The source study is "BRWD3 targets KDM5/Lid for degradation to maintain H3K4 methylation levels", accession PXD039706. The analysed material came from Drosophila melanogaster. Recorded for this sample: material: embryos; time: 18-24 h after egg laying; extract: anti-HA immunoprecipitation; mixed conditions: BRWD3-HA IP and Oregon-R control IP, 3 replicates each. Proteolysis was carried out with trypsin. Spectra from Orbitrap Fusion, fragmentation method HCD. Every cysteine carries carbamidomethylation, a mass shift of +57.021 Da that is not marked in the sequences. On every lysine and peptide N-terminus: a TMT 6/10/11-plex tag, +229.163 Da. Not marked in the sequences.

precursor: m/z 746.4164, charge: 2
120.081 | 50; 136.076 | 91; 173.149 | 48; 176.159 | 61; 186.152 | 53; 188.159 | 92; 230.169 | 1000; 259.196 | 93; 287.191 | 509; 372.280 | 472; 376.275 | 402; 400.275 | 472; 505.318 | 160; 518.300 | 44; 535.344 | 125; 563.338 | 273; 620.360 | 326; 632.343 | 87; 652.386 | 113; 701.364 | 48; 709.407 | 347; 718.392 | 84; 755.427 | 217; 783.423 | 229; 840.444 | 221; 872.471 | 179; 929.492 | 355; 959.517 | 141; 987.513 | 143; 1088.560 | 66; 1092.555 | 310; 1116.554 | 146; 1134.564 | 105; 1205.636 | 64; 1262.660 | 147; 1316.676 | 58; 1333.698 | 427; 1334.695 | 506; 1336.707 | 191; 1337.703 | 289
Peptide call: GIYGYGFEK (prob. 99%)
Molecular formula: C66[13C]8H108N12[15N]2O18
Theoretical neutral mass: 1490.8175 Da
Mass error: +0.5 ppm
Measured neutral mass: 1490.818 Da
Peaks accounted for:
* 376.28 = y1
* 505.32 = y2
* 652.39 = y3
* 709.41 = y4
* 872.47 = y5
* 929.49 = y6
* 1092.56 = y7
* 1205.64 = y8
* 287.19 = b1
* 400.28 = b2
* 563.34 = b3
* 620.36 = b4
* 783.42 = b5
* 840.44 = b6
* 987.51 = b7
* 1116.55 = b8
* 259.20 = a1
* 372.28 = a2
* 535.34 = a3
* 755.43 = a5
* 959.52 = a7
* 1088.56 = a8
* 120.08 = imm. F
* 136.08 = imm. Y
* 230.17 = cleaved tag